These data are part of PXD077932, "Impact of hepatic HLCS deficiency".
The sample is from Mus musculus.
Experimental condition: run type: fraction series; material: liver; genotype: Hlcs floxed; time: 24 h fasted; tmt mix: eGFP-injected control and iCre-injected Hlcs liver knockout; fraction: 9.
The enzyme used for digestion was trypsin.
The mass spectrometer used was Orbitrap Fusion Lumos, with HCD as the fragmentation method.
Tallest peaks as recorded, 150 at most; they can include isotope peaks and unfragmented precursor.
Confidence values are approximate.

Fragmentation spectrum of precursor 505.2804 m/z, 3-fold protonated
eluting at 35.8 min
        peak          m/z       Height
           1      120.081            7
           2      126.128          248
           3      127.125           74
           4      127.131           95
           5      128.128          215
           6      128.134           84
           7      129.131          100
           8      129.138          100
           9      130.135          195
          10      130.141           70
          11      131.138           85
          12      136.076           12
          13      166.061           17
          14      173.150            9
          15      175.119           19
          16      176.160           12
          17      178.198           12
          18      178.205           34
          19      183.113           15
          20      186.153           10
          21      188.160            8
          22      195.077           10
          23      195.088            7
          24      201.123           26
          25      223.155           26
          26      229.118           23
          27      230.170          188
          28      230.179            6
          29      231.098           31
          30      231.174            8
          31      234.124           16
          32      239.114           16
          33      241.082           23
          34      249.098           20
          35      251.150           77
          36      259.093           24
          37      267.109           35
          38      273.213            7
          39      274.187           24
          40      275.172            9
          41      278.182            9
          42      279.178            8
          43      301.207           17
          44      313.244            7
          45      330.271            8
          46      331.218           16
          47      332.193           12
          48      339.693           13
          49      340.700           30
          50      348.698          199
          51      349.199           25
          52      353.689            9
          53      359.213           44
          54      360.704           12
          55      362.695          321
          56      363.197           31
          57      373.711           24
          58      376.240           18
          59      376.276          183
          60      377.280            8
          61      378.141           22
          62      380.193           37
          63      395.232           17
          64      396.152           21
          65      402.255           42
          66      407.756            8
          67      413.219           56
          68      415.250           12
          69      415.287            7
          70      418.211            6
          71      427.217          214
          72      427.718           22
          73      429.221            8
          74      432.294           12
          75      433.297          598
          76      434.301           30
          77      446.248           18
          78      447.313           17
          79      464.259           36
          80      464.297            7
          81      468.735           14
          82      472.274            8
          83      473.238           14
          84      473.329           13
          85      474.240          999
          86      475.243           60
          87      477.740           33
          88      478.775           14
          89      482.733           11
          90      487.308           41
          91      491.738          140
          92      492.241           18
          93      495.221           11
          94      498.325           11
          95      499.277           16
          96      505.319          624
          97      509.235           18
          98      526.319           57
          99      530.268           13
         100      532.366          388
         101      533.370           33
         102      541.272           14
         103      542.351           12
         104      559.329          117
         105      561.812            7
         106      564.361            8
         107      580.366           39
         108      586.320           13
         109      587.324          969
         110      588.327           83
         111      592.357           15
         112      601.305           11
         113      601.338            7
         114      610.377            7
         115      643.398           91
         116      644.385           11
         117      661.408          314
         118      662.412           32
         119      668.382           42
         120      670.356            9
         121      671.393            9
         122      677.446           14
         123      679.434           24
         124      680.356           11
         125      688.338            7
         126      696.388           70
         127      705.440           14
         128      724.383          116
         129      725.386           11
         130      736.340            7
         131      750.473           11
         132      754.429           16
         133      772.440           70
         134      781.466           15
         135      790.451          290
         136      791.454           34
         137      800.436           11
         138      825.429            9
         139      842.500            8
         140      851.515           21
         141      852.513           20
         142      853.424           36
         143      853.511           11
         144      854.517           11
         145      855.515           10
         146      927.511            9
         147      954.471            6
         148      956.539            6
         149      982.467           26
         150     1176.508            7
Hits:
1. [TMT6plex]-EDLHEEVGK[TMT6plex] (0.99)
Modifications: a TMT 6/10/11-plex tag on the N-terminus and a TMT 6/10/11-plex tag on K9
Matched intensity: 78%
Cleavages seen: 8 of 8
Source protein: High mobility group nucleosome-binding domain-containing protein 5 (Hmgn5, Q9JL35)
Residues: 246-254
Protein's organism: Mus musculus
Neutral mass: 1512.819 Da
Residues the ladder does not order: none
Annotation:
376.276  y1
433.297  y2
532.366  y3
661.408  y4
790.451  y5
927.511  y6
464.259  y6²⁺
359.213  b1
474.240  b2
587.324  b3
724.383  b4
362.695  b4²⁺
853.424  b5
427.217  b5²⁺
982.467  b6
491.738  b6²⁺
541.272  b7²⁺
415.287  y2-H2O
643.398  y4-H2O
644.385  y4-NH3
772.440  y5-H2O
353.689  b4-H2O²⁺
418.211  b5-H2O²⁺
482.733  b6-H2O²⁺
331.218  a1
446.248  a2
559.329  a3
696.388  a4
825.429  a5
954.471  a6
499.277  precursor-H2O³⁺
201.123  DL-CO internal
223.155  LH-CO internal
229.118  DL internal
231.098  EE-CO internal
239.114  HE-CO internal
241.082  EE-H2O internal
249.098  HE-H2O internal
251.150  LH internal
259.093  EE internal
267.109  HE internal
378.141  HEE-H2O internal
380.193  LHE internal
396.152  HEE internal
495.221  DLHE internal
509.235  LHEE internal
230.170  whole tag
126.128  reporter
127.125  reporter
127.131  reporter
128.128  reporter
128.134  reporter
129.131  reporter
129.138  reporter
130.135  reporter
130.141  reporter
131.138  reporter
231.174  whole tag 13C
363.197  b4²⁺ 13C
377.280  y1 13C
427.718  b5²⁺ 13C
434.301  y2 13C
475.243  b2 13C
492.241  b6²⁺ 13C
533.370  y3 13C
588.327  b3 13C
662.412  y4 13C
725.386  b4 13C
791.454  y5 13C